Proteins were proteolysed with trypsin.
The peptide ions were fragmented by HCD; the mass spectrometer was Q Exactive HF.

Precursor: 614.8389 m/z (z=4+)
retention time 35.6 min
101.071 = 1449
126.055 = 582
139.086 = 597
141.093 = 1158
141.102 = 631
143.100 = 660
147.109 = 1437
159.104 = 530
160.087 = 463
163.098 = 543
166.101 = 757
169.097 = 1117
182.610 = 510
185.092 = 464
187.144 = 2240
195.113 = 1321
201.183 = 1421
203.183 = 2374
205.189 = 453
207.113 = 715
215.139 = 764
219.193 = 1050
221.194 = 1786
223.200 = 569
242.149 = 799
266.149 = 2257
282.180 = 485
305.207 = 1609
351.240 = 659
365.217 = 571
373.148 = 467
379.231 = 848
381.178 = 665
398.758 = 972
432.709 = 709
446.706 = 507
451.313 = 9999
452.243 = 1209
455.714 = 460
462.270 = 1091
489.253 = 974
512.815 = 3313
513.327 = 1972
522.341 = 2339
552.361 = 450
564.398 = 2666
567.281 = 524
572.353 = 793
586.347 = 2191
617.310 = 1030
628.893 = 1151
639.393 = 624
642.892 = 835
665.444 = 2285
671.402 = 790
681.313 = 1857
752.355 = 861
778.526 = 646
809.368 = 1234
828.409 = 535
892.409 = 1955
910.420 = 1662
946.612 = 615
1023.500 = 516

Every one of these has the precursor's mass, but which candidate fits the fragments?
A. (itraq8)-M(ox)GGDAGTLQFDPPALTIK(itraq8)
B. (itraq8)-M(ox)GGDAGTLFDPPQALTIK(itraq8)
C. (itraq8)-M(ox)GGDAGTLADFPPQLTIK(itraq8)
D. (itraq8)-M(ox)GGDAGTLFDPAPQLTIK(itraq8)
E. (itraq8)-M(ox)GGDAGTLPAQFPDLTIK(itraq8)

The answer is A. Match counts for b and y ions: 12 for A, 10 for B, 10 for C, 10 for D and 10 for E.

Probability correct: 99%
Peak labels:
y1 +K(itraq8) 451.313
y2 +I 564.398
y3 +T 665.444
y4 +L 778.526
y6 +PA 946.612
y7^2 +P 522.341
b1 +(itraq8)-M(ox) 452.243
b4 +GGD 681.313
b5 +A 752.355
b6 +G 809.368
b7 +T 910.420
b8 +L 1023.500
y7-18^2 513.327
b4-64 617.310
b7-18 892.409
internal PPA 266.149
internal PAL 282.180
internal PPAL 379.231
Imm-Q 101.071
tag ion 305.207